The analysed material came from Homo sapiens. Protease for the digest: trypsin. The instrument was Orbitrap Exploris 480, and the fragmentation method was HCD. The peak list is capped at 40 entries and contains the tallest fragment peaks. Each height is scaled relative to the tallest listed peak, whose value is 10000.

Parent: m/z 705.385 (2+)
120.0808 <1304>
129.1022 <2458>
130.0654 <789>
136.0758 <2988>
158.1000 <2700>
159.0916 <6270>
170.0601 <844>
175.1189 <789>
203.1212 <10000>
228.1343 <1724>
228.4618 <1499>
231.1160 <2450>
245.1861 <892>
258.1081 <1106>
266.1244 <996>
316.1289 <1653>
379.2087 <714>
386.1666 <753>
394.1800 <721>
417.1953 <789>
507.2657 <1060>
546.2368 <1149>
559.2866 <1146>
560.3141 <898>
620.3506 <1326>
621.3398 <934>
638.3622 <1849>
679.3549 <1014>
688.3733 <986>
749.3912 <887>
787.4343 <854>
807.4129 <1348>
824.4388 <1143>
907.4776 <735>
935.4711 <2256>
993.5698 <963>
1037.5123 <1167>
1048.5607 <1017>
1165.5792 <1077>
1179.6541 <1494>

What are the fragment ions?
- 159.0916: W immonium
- 203.1212: a2
- 231.1160: b2
- 245.1861: y2
- 266.1244: HQ internal
- 316.1289: WE internal
- 379.2087: LHQ internal
- 394.1800: HQQ internal
- 417.1953: b3
- 507.2657: LHQQ internal
- 546.2368: b4
- 621.3398: y5-NH3
- 638.3622: y5
- 993.5698: y8
- 1037.5123: b8
- 1165.5792: b9
- 1179.6541: y9

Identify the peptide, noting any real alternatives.
1. MVWEILHQQLL - high

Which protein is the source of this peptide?
Sentrin-specific protease 2 (SENP2, Q9HC62), residues 579 to 589.

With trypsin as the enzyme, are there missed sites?
Zero missed sites.

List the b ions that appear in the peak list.
b2, b3, b4, b8 and b9.